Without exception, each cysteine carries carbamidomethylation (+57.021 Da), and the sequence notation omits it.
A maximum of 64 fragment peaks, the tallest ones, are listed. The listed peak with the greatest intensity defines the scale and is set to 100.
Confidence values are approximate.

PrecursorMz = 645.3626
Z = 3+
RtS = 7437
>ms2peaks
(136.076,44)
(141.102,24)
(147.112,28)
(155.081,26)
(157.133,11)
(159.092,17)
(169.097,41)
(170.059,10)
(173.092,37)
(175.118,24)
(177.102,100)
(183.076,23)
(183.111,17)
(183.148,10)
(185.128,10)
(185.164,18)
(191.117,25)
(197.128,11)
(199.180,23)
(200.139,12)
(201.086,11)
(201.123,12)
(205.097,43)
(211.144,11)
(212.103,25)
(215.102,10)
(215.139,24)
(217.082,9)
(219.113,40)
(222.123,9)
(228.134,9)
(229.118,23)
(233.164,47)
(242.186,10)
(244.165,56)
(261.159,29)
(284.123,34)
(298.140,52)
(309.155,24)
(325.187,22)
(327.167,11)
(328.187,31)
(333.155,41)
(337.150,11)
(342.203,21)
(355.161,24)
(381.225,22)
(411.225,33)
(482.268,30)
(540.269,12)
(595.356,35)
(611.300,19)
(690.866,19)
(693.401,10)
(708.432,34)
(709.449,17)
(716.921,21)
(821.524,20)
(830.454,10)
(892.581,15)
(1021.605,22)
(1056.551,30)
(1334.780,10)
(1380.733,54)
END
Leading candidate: GFQVAPAELEALLLTHPK (confidence 99%)
Chemical formula: C90H144N22O25 | Mass error: -0.7 ppm | Intensity explained: 37% | Measured neutral mass: 1933.066 Da | Order not fixed by the main ion series: G1-F2, V4-P6, A7-L9, E10-A11
Fragment matches:
177.102 a2+
244.165 y2+
298.140 PAE internal
205.097 b2+
333.155 b3+
595.356 y5+
708.432 y6+
411.225 PAEL internal
482.268 y4+
147.112 y1+
191.117 y3++
1021.605 y9+
381.225 y3+
821.524 y7+
611.300 PAELEA internal
540.269 PAELE internal
1334.780 y12+

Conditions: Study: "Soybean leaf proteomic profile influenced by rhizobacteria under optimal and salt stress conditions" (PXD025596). This sample is of Glycine max origin. Soybean seeds were inoculated with the rhizobacteria Rhizobium sp. SL42, Hydrogenophaga sp. SL48, or both, with or without Bradyrhizobium japonicum, and grown under optimal or 150 mM NaCl conditions. Leaf proteomes were compared between inoculated and control plants to study growth promotion and salt stress responses. Recorded for this sample: material: leaf; setting: growth chamber, vermiculite; time: 28 days after planting. Proteolysis: trypsin. Source instrument: Q Exactive HF.